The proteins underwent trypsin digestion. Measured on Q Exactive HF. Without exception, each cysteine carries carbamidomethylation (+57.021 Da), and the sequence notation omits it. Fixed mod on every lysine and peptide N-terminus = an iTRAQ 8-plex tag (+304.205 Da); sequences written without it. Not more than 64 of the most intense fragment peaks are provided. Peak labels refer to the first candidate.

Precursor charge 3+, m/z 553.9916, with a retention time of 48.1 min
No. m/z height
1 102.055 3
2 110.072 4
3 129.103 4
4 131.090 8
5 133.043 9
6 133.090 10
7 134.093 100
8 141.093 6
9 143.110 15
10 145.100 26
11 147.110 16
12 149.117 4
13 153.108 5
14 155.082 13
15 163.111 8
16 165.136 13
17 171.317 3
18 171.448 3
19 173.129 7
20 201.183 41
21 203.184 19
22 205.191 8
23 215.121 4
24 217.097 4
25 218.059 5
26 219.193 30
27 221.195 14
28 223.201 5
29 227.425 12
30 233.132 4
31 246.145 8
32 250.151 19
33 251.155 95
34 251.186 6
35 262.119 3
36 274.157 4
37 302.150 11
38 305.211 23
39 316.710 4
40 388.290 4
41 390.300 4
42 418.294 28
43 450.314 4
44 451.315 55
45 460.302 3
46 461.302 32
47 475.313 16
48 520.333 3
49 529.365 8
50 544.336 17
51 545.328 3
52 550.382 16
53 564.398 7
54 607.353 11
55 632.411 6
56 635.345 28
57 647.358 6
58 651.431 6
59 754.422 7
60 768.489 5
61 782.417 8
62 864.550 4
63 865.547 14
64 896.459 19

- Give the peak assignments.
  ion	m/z
y1 +K	451.315
y2 +V	550.382
y3 +T	651.431
b1 +L	418.294
b2 +G	475.313
b3 +C	635.345
b4 +F	782.417
b5 +N	896.459
a1	390.300
a3	607.353
a4	754.422
imm(C(cam))	133.043
intact tag	305.211

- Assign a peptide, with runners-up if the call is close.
  LGCFNLTVK
Posterior probability: 0.99